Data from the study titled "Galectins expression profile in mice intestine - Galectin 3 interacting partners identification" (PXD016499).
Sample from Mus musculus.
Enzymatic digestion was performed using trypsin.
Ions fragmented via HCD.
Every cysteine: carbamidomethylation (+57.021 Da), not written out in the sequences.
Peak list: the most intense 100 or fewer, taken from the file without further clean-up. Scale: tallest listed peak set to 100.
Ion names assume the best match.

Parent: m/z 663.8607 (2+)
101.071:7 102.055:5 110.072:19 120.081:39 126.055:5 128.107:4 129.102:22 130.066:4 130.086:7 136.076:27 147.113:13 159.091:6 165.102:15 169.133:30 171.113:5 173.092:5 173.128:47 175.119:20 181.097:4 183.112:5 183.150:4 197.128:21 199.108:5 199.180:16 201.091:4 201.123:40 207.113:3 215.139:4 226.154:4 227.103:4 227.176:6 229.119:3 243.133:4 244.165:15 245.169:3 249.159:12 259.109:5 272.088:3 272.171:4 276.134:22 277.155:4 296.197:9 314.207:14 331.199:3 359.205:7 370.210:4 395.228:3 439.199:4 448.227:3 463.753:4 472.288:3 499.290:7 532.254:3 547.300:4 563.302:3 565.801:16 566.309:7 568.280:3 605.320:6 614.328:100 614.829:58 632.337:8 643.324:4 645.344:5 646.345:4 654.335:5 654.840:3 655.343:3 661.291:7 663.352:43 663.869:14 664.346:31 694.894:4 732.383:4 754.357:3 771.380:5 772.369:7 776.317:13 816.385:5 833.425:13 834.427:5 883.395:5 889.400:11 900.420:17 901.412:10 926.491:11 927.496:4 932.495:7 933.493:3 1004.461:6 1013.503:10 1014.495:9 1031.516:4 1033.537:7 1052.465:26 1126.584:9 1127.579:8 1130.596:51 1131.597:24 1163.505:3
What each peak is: 159.091 immonium W, 169.133 a2, 175.119 y1, 197.128 b2, 395.228 b4, 448.227 y3, 547.300 y4, 565.801 y10++, 605.320 y11-H2O++, 614.328 y11++, 614.829 y11++ iso1, 732.383 y6, 833.425 y7, 834.427 y7 iso1, 932.495 y8, 933.493 y8 iso1, 1033.537 y9, 1130.596 y10, 1131.597 y10 iso1
Best match: VPPTVTNAVSWR
Confidence: 99%
Elemental formula: C60H95N17O17
Monoisotopic mass: 1325.7092 Da
Matched intensity: 33%
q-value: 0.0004
Source protein: AP-1 complex subunit mu-2 (Ap1m2, Q9WVP1)
Neutral mass: 1325.707 Da